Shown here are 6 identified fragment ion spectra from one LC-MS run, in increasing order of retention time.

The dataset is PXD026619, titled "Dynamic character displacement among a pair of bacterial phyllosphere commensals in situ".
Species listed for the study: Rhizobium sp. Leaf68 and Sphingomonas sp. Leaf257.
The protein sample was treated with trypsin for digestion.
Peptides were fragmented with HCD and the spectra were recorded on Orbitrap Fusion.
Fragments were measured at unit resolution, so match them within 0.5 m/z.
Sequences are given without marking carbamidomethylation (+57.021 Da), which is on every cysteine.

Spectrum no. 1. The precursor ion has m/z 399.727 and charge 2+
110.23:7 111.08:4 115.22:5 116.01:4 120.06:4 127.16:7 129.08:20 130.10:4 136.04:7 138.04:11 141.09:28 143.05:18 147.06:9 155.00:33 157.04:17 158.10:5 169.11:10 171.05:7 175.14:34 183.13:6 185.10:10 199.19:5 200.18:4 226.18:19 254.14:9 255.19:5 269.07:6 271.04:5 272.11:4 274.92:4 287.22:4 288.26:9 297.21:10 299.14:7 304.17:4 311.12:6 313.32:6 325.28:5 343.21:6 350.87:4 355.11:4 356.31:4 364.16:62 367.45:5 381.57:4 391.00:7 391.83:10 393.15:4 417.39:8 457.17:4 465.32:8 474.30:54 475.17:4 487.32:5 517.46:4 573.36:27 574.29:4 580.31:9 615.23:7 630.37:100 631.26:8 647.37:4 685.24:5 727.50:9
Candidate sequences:
- APGVGIER [confident, 98%]
Formula: C34H59N11O11
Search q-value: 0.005
Peak labels:
175.14	y1
304.17	y2
417.39	y3
474.30	y4
573.36	y5
630.37	y6
727.50	y7
169.11	b2
226.18	b3
325.28	b4
157.04	y1-H2O
141.09	a2
297.21	a4
364.16	y7++ or b5-H2O
475.17	y4 iso1
574.29	y5 iso1
631.26	y6 iso1

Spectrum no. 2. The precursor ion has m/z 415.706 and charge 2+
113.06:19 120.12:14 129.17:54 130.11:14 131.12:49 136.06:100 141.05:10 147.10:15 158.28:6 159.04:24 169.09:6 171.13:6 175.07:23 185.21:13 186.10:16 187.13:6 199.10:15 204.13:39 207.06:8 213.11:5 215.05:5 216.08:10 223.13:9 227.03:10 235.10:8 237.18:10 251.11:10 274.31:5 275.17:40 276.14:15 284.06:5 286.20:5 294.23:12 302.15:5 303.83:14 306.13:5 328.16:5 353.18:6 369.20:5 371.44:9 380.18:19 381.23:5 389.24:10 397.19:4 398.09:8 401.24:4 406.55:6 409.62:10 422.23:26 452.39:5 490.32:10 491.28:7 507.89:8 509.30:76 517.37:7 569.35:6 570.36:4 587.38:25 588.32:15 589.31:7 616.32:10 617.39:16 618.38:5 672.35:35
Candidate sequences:
- GTYSFAGK [probable, 95%]
Formula: C38H55N9O12
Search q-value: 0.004
Peak labels:
147.10	y1
204.13	y2
275.17	y3
422.23	y4
509.30	y5
672.35	y6
159.04	b2
129.17	y1-H2O
186.10	y2-H2O
141.05	b2-H2O
131.12	a2
294.23	a3
120.12	imm(F)
136.06	imm(Y)

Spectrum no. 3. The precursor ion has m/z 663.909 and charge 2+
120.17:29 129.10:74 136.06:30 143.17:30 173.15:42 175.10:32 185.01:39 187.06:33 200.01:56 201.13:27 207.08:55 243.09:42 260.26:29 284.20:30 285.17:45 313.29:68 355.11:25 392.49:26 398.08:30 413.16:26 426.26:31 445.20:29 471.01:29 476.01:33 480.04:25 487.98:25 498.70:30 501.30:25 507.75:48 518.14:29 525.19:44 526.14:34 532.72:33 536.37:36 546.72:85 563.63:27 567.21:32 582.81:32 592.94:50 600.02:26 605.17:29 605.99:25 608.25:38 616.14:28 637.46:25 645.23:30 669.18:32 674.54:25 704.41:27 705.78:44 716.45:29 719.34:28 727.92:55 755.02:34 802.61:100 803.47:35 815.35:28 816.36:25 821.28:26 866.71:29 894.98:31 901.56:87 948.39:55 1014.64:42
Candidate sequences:
- AAGLLVTEGVIRK [probable, 85%]
- anything else [unlikely, 15%]
Formula: C59H107N17O17
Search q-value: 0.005
Peak labels:
802.61	y7
901.56	y8
1014.64	y9
507.75	y9++
592.94	y11++
143.17	b2
200.01	b3
313.29	b4
426.26	b5
525.19	b6
129.10	y1-H2O
285.17	y2-H2O or a4
803.47	y7 iso1

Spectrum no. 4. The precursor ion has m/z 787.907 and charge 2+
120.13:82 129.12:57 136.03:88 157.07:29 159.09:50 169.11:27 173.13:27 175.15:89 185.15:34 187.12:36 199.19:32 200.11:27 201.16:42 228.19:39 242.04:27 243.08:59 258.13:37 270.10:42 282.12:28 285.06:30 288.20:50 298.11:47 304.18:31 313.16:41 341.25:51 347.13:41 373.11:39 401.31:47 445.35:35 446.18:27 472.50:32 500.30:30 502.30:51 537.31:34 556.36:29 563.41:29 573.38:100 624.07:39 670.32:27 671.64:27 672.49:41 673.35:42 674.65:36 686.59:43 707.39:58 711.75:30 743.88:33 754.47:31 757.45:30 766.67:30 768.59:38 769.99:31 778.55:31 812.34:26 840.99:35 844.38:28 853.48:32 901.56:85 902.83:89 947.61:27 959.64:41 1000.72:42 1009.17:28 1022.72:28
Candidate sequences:
- DSIGSDVDNVATLLR [confident, 99%]
Formula: C65H111N19O26
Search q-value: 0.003
Peak labels:
175.15	y1
401.31	y3
502.30	y4
573.38	y5
672.49	y6
901.56	y8
1000.72	y9
373.11	b4
157.07	y1-H2O
556.36	y5-NH3
298.11	b3-H2O
288.20	y2 or a3

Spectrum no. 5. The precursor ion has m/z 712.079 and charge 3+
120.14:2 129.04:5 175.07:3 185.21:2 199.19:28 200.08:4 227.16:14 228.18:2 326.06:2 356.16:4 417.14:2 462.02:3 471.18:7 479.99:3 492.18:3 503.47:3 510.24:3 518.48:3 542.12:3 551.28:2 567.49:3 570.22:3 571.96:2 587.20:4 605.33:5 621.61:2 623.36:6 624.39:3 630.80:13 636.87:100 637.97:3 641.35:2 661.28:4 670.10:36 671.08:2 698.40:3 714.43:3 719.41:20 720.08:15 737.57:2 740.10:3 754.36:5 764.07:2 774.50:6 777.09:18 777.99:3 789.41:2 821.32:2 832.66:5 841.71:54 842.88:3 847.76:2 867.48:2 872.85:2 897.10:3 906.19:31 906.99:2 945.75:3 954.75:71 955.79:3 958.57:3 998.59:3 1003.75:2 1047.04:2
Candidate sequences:
- LIPEEDVPVRIVGTLTLNR [confident, 99%]
Formula: C95H164N26O29
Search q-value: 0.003
Protein match: Catalase (HKX05_19820, A0A7Y7QYC4)
Residues: 334-352
Peak labels:
175.07	y1
774.50	y7
571.96	y10++
621.61	y11++
670.10	y12++
719.41	y13++
777.09	y14++
841.71	y15++
906.19	y16++
954.75	y17++
636.87	y17+++
227.16	b2
199.19	a2

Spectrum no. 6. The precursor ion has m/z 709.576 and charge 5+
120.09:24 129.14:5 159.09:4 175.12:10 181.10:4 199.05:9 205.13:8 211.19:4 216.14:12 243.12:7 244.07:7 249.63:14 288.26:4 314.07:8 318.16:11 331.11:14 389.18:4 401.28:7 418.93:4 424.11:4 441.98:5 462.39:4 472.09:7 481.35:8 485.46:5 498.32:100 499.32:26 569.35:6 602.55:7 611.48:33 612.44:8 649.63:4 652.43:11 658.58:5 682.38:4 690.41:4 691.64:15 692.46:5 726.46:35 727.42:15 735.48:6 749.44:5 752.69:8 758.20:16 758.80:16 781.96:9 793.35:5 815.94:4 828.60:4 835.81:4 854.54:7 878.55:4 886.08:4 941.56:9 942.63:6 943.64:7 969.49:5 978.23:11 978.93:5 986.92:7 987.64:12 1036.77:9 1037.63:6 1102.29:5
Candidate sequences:
- FGLATLTYHEAVPGHHLQVMSALESQDIPLIR [confident, 99%]
Formula: C160H251N43O46S
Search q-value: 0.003
Protein match: DUF885 family protein (N4G62_18025, A0ABU5LVG9)
Residues: 427-458
Peak labels:
175.12	y1
288.26	y2
401.28	y3
498.32	y4
249.63	y4++
611.48	y5
726.46	y6
854.54	y7
941.56	y8
205.13	b2
318.16	b3
389.18	b4
652.43	b12++
986.92	b18++
1036.77	b19++
691.64	b19+++
1102.29	b20++
481.35	y4-NH3
978.23	b18-H2O++
120.09	imm(F)
499.32	y4 iso1
612.44	y5 iso1
727.42	y6 iso1
942.63	y8 iso1